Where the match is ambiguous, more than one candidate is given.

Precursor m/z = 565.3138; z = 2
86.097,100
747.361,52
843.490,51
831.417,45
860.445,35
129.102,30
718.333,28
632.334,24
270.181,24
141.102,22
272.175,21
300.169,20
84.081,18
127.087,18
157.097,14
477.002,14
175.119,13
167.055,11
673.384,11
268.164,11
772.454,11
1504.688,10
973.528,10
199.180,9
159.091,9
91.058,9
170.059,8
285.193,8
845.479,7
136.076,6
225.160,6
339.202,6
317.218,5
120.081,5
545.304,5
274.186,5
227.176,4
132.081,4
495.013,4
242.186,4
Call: GVLLDSGALER
Confidence: 99%
Elemental formula: C48H84N14O17 | Error: -0.7 ppm | Explained intensity: 46% | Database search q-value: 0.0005 | Precursor neutral mass: 1128.613 Da | Order taken from the database: G1-V2, G7-E10
Matched peaks: y1 (175.12), y5 (545.30), y6 (632.33), y7 (747.36), y8 (860.45), y9 (973.53), b2 (157.10), b3 (270.18), a2 (129.10), a3 (242.19), LL-28 internal (199.18), LL internal (227.18), imm. L/I (86.10)

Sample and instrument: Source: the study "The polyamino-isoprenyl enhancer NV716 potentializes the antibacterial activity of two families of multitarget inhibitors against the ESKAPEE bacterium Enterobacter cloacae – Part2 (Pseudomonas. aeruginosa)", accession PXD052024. Organism(s): Pseudomonas aeruginosa BWHPSA046. Proteins were cut into peptides with trypsin. The peptides were measured on Q Exactive Plus. Peaks come from MaxQuant's processed lists, in which most multiply charged fragments are given as 1+.